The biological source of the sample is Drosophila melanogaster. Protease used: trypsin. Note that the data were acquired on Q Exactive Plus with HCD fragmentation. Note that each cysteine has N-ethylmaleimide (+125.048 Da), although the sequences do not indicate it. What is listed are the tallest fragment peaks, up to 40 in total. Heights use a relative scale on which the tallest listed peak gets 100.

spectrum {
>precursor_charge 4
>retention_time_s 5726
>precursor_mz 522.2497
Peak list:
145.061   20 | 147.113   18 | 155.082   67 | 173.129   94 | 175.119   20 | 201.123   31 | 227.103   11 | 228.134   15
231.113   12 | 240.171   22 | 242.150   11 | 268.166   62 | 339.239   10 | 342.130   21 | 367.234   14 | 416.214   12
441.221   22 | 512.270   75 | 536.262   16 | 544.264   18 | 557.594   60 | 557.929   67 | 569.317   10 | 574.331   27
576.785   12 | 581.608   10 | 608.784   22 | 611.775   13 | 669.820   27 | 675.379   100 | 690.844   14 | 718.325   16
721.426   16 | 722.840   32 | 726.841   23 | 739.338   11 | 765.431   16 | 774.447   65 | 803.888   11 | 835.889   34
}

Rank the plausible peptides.
SLSGAPEDLEEM[Oxidation]EIKHER
Confidence in the match: 99%

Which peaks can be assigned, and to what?
173.129 a2, 557.929 y13(3+) isotope, 557.594 y13(3+), 835.889 y13(2+), 722.840 y11(2+), 201.123 b2, 441.221 y3, 608.784 y9(2+), 342.130 int(PED), 175.119 y1, 544.264 y8(2+), 690.844 y11-CH4SO(2+), 416.214 b5, 576.785 y9-CH4SO(2+), 803.888 y13-CH4SO(2+), 569.317 y4

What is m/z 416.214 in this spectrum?
What appears at m/z 416.214 is b5, namely the first 5 residues (SLSGA), charge 1+.

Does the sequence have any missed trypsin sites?
Cleavage did not occur after K15; the total is 1.

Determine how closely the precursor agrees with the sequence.
Referenced to the computed m/z of 522.2494, the error is +0.6 ppm.